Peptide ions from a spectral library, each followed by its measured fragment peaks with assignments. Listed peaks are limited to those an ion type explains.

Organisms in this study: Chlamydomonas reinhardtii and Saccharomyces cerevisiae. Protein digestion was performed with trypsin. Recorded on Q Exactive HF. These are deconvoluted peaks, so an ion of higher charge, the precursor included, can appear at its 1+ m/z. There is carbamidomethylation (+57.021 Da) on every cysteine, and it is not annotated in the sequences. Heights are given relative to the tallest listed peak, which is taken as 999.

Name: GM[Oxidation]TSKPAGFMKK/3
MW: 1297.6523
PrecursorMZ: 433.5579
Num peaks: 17
101.107 34 K immonium
104.053 33 M immonium
120.081 55 F immonium
129.102 999 y1-18
130.087 127 y1-17
141.066 56 b2-64
147.113 190 y1
205.064 118 b2
226.117 30 internal PAG
275.208 77 y2
373.184 38 internal PAGF
412.223 44 precursor-64^3
539.298 33 y10-17^2
547.802 67 y10^2
610.336 69 y5
681.371 60 y6
778.429 470 y7
P(correct): 0.99

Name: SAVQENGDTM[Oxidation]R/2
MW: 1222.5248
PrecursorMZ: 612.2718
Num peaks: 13
102.055 999 E immonium
131.082 124 a2
159.077 329 b2
175.119 396 y1
258.145 174 b3
474.696 74 y8-18^2
595.245 75 y5
645.297 99 y6-64
709.290 228 y6
774.334 247 y7-64
838.337 274 y7
885.373 109 b9-17
966.403 158 y8
P(correct): 0.99

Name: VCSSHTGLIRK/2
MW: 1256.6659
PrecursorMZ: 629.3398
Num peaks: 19
110.072 61 H immonium
129.102 132 y1-18
130.087 68 y1-17
147.113 135 y1
232.112 70 a2
260.106 183 b2
303.214 46 y2
570.799 91 y10-18^2
586.403 178 y5
672.277 37 b6
687.451 254 y6
806.499 59 y7-18
824.511 201 y7
911.545 163 y8
980.566 72 y9-18
998.574 474 y9
1111.574 69 b10
1158.605 465 y10
1257.672 999 precursor
P(correct): 0.99